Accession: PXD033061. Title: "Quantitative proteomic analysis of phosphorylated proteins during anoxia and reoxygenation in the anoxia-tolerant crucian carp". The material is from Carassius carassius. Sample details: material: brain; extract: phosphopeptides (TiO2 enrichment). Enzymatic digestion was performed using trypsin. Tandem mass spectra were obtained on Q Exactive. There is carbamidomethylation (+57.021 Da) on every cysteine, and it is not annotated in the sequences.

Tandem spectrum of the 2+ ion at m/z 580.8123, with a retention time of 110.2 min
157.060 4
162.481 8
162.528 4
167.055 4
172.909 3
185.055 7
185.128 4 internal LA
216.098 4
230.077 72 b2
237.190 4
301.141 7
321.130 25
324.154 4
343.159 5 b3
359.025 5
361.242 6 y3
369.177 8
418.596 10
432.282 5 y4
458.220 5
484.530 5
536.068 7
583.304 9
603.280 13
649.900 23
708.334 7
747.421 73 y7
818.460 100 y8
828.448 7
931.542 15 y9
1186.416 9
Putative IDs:
1. DNLASDLATLK (0.99)
Mods: none
Molecular formula: C49H85N13O19
Precursor error: +1.4 ppm
Explained intensity: 60%
Backbone bonds with an ion: 5 of 10
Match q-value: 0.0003
Observed mass: 1159.610 Da
Stretches of unproven order: D1-N2, S5-L7, T9-K11